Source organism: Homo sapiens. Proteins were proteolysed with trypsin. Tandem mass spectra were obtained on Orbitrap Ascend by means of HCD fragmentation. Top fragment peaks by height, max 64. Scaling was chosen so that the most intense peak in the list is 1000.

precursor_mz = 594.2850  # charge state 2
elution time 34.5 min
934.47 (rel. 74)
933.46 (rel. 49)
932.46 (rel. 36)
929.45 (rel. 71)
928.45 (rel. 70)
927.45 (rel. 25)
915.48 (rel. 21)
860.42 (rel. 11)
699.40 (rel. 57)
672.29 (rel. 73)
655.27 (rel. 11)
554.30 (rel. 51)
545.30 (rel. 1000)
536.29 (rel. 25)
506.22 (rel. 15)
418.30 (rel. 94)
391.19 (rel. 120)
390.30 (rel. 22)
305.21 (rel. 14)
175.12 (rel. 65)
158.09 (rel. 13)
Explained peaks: {"158.09": "y(1)-NH3+", "175.12": "y(1)+", "305.21": "tag ion", "390.30": "a(1)+", "391.19": "y(3)+", "418.30": "b(1)+", "506.22": "y(4)+", "545.30": "parent-H3PO4++", "672.29": "y(6)-H3PO4+", "699.40": "b(4)-H3PO4+", "915.48": "b(6)-H3PO4+"}
Suggested sequence: (tmtpro)-LPS(ph)DSER, secure, 99%
Calculated mass: 1186.5556 Da; Precursor mass error: -0.1 ppm; Share of listed intensity explained: 78%; Protein match: Msx2-interacting protein (SPEN, Q96T58); Residues the ladder does not order: P2-S3, S5-E6